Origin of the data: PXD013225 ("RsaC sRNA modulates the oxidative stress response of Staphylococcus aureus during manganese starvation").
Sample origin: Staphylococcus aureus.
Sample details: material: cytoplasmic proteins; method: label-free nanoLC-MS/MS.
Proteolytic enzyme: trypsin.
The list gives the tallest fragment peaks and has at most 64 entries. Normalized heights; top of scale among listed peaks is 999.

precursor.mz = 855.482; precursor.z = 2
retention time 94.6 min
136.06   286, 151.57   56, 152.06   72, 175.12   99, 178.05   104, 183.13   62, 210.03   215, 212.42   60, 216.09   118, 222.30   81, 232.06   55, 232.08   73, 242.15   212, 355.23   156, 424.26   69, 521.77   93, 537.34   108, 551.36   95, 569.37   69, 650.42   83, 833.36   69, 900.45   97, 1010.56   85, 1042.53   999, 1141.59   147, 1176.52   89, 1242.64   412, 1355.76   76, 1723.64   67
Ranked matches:
1. GALLITVPGKNDEVQR - 90%
Modifications: none
Calculated monoisotopic mass: 1708.9472 Da
Intensity explained: 56%
Order not fixed by the main ion series: G1-L3, P8-Q15
Fragment matches: y1+ 175.12, b3+ 242.15, b4+ 355.23, y9++ 521.77, b6-H2O+ 551.36, b6+ 569.37, b7-H2O+ 650.42, y9+ 1042.53, y10+ 1141.59, y11+ 1242.64